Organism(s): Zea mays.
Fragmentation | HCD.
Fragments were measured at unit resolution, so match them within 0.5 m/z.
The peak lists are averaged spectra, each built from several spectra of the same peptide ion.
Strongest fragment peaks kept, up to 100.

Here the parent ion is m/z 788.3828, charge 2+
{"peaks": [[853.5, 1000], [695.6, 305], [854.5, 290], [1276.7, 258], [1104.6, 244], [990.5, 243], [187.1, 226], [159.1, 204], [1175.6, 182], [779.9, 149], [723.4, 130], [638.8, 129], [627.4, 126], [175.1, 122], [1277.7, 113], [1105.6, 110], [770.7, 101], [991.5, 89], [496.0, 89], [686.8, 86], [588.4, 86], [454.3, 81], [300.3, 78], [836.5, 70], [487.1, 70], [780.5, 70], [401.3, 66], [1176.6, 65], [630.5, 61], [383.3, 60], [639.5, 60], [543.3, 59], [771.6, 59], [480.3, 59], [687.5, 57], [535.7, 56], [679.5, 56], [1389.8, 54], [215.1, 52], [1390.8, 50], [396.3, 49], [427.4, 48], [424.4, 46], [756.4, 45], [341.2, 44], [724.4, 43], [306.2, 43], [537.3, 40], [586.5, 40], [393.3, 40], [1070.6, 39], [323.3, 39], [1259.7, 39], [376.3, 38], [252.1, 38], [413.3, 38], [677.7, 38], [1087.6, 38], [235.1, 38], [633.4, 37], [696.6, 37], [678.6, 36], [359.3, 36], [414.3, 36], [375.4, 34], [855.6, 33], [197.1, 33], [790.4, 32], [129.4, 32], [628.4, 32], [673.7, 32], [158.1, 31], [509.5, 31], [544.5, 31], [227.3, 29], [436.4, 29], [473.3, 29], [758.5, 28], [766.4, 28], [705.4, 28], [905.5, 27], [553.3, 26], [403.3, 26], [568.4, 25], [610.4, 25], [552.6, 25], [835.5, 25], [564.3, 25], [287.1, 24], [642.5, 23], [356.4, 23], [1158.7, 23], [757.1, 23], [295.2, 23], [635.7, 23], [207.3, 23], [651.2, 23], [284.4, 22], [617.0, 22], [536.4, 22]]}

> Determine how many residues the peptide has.
It has 14 residues.

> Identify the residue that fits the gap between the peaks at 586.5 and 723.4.
A difference of 136.9 is observed; it matches histidine (H), residue mass 137.1.

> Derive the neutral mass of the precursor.
The m/z less the proton mass (1.00728), all multiplied by 2, is 1574.751 Da.

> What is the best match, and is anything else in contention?
SVITANHPEFSSMR, 0.99

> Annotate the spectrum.
m/z 158.1: y1-NH3
m/z 159.1: a2
m/z 175.1: y1
m/z 187.1: b2
m/z 300.3: b3
m/z 306.2: y2
m/z 376.3: y3-NH3
m/z 383.3: b4-H2O
m/z 393.3: y3
m/z 401.3: b4
m/z 454.3: b5-H2O
m/z 480.3: y4
m/z 496.0: y8++
m/z 568.4: b6-H2O
m/z 586.5: b6
m/z 588.4: y10++
m/z 627.4: y5
m/z 628.4: y5 isotope
m/z 638.8: y11++
m/z 695.6: y12++
m/z 705.4: b7-H2O
m/z 723.4: b7
m/z 724.4: b7 isotope
m/z 756.4: y6
m/z 835.5: y7-H2O
m/z 836.5: y7-NH3
m/z 853.5: y7
m/z 854.5: y7 isotope
m/z 990.5: y8
m/z 991.5: y8 isotope
m/z 1087.6: y9-NH3
m/z 1104.6: y9
m/z 1105.6: y9 isotope
m/z 1175.6: y10
m/z 1176.6: y10 isotope
m/z 1259.7: y11-NH3
m/z 1276.7: y11
m/z 1277.7: y11 isotope